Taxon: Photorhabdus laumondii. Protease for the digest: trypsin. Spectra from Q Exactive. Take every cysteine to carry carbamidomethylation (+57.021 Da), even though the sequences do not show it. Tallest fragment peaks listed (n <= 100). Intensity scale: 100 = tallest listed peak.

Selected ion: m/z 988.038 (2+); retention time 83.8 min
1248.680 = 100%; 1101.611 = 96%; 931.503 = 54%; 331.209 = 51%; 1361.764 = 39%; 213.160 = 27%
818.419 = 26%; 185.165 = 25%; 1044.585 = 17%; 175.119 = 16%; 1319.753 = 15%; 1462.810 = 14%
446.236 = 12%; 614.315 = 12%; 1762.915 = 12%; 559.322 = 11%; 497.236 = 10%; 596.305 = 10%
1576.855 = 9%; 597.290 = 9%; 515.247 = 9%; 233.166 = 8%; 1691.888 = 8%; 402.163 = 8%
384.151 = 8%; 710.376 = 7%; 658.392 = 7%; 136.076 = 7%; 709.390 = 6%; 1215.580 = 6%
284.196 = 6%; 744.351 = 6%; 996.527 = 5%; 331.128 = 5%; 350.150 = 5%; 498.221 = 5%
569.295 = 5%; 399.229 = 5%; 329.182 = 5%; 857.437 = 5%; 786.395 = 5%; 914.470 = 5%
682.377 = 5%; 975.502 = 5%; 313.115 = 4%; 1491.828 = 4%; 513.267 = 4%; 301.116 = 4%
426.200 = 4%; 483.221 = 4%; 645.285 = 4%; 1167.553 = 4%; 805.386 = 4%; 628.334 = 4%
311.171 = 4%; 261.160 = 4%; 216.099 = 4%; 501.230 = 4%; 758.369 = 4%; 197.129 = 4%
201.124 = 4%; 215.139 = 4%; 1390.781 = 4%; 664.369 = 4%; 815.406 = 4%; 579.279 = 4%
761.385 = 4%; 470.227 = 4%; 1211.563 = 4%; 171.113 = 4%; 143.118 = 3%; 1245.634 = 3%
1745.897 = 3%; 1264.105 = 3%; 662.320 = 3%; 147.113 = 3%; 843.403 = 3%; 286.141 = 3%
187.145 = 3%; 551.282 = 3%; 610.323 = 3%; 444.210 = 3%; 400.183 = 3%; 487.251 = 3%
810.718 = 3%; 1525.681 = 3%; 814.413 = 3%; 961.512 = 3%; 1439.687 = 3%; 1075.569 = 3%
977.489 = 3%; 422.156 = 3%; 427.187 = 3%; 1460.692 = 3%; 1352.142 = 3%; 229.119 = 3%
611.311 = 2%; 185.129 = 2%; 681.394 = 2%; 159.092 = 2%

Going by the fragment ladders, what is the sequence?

A neutral mass of 1974.061 Da follows from the precursor at m/z 988.038 with charge 2+.

In the y series, reading runs from the C-terminus and begins at water plus a proton (19.018):
y1 175.119: +156.101 = R
y 331.209: +156.090 = a mass that would fit R, or G + V
y 446.236: +115.027 = D
y 559.322: +113.086 = L/I
y 658.392: +99.070 = V
y 818.419: +160.027 = C(+57.02)
y 1101.611: +283.192 = an open gap
y 1248.680: +147.069 = F
y 1361.764: +113.084 = L/I
y 1462.810: +101.046 = T
y 1576.855: +114.045 = N
y 1691.888: +115.033 = D
y 1762.915: +71.027 = A
Whole peptide (MH+) minus the last y ion: 212.15 = a mass that would fit L/I + V

The b ions, taken from the N-terminus, build up from a proton (1.007):
b2 213.160: +212.153 = a mass that would fit L/I + V
b3 284.196: +71.036 = A
b4 399.229: +115.033 = D
b5 513.267: +114.038 = N
b6 614.315: +101.048 = T
b 1044.585: +430.270 = an open gap

Given the precursor mass, the b ion at 1044.585 and the y ion at 1101.611 break bonds that are 170.12 apart: a mass that would fit A + V, or G + L/I
Given the precursor mass, the b ion at 1044.585 and the y ion at 818.419 break bonds that are 113.07 apart: L/I

Combined: [212.153 Da]ADNTLF[170.12 Da]LCVLD[156.090 Da]R. These steps give only the mass of each gap. Any L could be I.

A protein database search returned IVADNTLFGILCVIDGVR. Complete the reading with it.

212.153 Da is IV, whose residues add up to 212.152.
170.12 Da is GI, whose residues add up to 170.106.
156.090 Da is GV, whose residues add up to 156.090.
Calculated mass 1974.061 Da; observed 1974.061 Da.

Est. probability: 99%
Explained peaks: internal VA-CO 143.12, internal VA 171.11, y1 175.12, a2 185.17, internal TL-CO 187.15, internal TL-H2O 197.13, internal ID-CO 201.12, b2 213.16, internal TL 215.14, internal NT 216.10, internal ID 229.12, internal LF-CO 233.17, internal LF 261.16, b3 284.20, internal VAD 286.14, internal ADN 301.12, internal NTL-H2O 311.17, internal DNT-H2O 313.12, internal NTL 329.18, internal DNT 331.13, y3 331.21, b4 399.23, internal VADN 400.18, internal ADNT 402.16, internal DNTL 444.21, y4 446.24, b5 513.27, y5 559.32, b6-H2O 596.31, b6-NH3 597.29, b6 614.32, y6 658.39, y12^2 681.39, b7-H2O 709.39, b7-NH3 710.38, y7 818.42, b8-NH3 857.44, b9-NH3 914.47, b10 1044.59, y10 1101.61, y11 1248.68, y12 1361.76, y13 1462.81, y14 1576.86, y15 1691.89, y16-NH3 1745.90, y16 1762.92